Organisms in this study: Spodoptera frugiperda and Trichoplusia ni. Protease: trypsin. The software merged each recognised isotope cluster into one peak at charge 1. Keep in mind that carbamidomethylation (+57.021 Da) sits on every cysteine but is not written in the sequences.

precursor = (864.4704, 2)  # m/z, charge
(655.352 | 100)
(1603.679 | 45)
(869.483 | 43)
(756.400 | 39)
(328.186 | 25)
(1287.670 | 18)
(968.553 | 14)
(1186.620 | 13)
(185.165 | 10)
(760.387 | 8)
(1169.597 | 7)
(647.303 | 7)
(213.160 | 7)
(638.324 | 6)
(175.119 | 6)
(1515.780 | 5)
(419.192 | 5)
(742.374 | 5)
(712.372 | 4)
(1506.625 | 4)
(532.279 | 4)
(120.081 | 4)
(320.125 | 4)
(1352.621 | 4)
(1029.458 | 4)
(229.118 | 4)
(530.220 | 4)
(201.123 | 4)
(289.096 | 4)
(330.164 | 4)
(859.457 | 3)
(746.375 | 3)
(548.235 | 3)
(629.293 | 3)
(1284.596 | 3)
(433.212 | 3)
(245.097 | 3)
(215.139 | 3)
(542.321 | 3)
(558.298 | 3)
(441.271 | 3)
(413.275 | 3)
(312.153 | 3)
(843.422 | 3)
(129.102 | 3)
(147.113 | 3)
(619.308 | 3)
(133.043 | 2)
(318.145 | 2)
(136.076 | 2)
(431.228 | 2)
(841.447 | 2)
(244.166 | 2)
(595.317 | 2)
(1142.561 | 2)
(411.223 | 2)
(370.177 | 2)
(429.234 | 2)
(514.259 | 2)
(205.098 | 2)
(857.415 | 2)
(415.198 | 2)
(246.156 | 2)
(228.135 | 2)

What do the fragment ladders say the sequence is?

Precursor record: m/z 864.4704 | charge 2+ | neutral mass 1726.926 Da.

y series, read from the C-terminus, starting from water plus a proton (19.018):
y1 175.119: +156.101 = R
y2 246.156: +71.037 = A
y(n) 558.298: +312.142 = a gap, not read here
y(n) 655.352: +97.054 = P
y(n) 756.400: +101.048 = T
y(n) 869.483: +113.083 = L/I
y(n) 968.553: +99.070 = V
y(n) 1186.620: +218.067 = a gap that fits A + M(+15.99), or M + S (order open)
y(n) 1287.670: +101.050 = T
y(n) 1515.780: +228.110 = a gap that fits D + L/I, or E + V, or M + P (order open)
From the final y ion to the whole peptide (MH+): 212.15 = a gap that fits L/I + V (order open)

Stepping through the b ions from the N-terminus, beginning from a proton (1.007):
b2 213.160: +212.153 = a gap that fits L/I + V (order open)
b3 328.186: +115.026 = D
b4 441.271: +113.085 = L/I
b5 542.321: +101.050 = T
b(n) 760.387: +218.066 = a gap that fits A + M(+15.99), or M + S (order open)
b(n) 859.457: +99.070 = V

Result: [gap 212.153]DLT[gap 218.066]VLTP[gap 312.142]AR, incomplete where a mass is shown. Leu and Ile weigh the same, so both are written L.

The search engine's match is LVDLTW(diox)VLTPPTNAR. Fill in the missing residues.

212.153: LV, 212.152 by calculation
218.066: W(diox), 218.069 by calculation
312.142: PTN, 312.143 by calculation
Whole peptide: calculated 1726.925 Da, measured 1726.926.

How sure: 0.90
Fragment matches: 175.119 -> y1, 185.165 -> a2, 201.123 -> int(DL-CO), 213.160 -> b2, 215.139 -> int(LT), 229.118 -> int(DL), 246.156 -> y2, 312.153 -> int(DLT-H2O), 318.145 -> int(W(diox)V), 320.125 -> int(TW(diox)), 328.186 -> b3, 330.164 -> int(DLT), 413.275 -> a4, 419.192 -> int(TW(diox)V), 429.234 -> int(VDLT), 431.228 -> int(W(diox)VL), 441.271 -> b4, 532.279 -> int(LTW(diox)V), 542.321 -> b5, 548.235 -> int(DLTW(diox)), 558.298 -> y5, 638.324 -> y6-NH3, 655.352 -> y6, 742.374 -> b6-H2O, 756.400 -> y7, 760.387 -> b6, 841.447 -> b7-H2O, 859.457 -> b7, 869.483 -> y8, 968.553 -> y9, 1169.597 -> y10-NH3, 1186.620 -> y10, 1287.670 -> y11, 1515.780 -> y13